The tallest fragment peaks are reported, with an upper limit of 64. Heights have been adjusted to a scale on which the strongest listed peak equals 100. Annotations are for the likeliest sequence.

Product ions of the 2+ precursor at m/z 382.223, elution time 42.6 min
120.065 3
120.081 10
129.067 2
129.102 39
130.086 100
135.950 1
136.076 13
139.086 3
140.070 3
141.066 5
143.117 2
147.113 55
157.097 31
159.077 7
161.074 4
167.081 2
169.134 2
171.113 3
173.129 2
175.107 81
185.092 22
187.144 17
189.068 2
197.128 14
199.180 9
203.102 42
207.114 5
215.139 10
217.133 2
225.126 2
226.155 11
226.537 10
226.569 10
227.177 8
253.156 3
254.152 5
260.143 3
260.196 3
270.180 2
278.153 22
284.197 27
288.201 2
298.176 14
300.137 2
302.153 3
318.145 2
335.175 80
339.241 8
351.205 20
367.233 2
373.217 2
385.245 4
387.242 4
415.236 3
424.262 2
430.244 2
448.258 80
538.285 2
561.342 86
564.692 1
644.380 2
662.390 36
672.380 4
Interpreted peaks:
147.113 y(1)
278.153 y(2)
335.175 y(3)
448.258 y(4)
561.342 y(5)
662.390 y(6)
203.102 b(2)
129.102 y(1)-H2O
130.086 y(1)-NH3
260.143 y(2)-H2O
318.145 y(3)-NH3
644.380 y(6)-H2O
185.092 b(2)-H2O
298.176 b(3)-H2O
175.107 a(2)
373.217 p-H2O(2+)
143.117 internal LG-CO
161.074 internal GM-CO
171.113 internal LG
187.144 internal TI-CO
189.068 internal GM
197.128 internal TI-H2O
199.180 internal IL-CO
215.139 internal TI
227.177 internal IL
284.197 internal ILG
302.153 internal LGM
385.245 internal TILG
415.236 internal ILGM
Possible identities:
  TTILGMK [50%]
  TTLLGMK [50%]
Measured neutral mass: 762.431 Da

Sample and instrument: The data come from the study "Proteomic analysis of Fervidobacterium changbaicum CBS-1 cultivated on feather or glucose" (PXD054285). The sample was prepared from Fervidobacterium changbaicum. Sample conditions: strain: CBS-1; genome: CP026721. enzyme=trypsin. Instrument = Orbitrap Exploris 480.